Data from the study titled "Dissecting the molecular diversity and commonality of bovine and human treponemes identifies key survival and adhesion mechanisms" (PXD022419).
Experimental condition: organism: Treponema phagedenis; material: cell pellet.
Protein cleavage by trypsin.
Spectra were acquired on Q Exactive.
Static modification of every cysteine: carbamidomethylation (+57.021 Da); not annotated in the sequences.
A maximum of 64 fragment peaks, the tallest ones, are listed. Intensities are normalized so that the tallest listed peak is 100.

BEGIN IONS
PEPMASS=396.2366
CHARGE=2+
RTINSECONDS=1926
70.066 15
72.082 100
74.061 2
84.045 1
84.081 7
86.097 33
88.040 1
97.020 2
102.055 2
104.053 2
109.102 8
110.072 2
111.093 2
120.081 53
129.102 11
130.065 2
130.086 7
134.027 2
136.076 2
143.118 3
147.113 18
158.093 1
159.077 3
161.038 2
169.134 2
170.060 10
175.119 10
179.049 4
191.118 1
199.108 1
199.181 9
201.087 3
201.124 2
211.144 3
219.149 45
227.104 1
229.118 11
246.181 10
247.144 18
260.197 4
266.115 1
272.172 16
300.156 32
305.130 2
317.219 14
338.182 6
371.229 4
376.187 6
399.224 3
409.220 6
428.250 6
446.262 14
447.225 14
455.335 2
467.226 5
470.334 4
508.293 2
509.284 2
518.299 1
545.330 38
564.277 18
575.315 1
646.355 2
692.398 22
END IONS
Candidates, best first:
* VFVEAVK [99%]
Modifications: none
Calculated monoisotopic mass: 790.4589 Da
Mass error: -0.3 ppm
Bond coverage: 6 of 6
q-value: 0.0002
Source protein: ABC transporter, ATP-binding protein (TPHV1_170024, A0A0B7GS59)
Precursor neutral mass: 790.459 Da
Explained peaks:
72.082  imm. V
84.045  imm. E-H2O
84.081  imm. K-NH3
102.055  imm. E
120.081  imm. F
129.102  y1-H2O
130.086  y1-NH3
147.113  y1
201.087  int EA
201.124  int VE-CO
219.149  a2
229.118  int VE
246.181  y2
247.144  b2
300.156  int VEA
317.219  y3
376.187  int FVE
399.224  int VEAV
428.250  y4-H2O
446.262  y4
447.225  int FVEA
545.330  y5
692.398  y6